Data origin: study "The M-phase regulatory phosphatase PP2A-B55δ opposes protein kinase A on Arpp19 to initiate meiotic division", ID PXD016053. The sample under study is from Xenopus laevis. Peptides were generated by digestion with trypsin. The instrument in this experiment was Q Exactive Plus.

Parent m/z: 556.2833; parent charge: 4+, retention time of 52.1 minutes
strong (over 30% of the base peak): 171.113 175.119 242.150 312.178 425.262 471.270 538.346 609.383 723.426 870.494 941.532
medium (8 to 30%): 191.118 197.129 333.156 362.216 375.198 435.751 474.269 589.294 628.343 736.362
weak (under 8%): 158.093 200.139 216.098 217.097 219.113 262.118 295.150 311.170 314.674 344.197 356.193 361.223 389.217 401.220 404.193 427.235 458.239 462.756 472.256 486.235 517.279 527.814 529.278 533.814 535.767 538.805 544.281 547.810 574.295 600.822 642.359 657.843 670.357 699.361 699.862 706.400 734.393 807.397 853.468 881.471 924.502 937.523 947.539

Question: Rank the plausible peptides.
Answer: LRKDDPFTNLNTAFDVAER 99%

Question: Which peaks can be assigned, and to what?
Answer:
175.119	y1
375.198	y3
474.269	y4
589.294	y5
295.150	y5++
736.362	y6
807.397	y7
628.343	b5
314.674	b5++
544.281	b9++
600.822	b10++
657.843	b11++
158.093	y1-NH3
535.767	b9-NH3++
699.361	b12-H2O++
699.862	b12-H2O++ 13C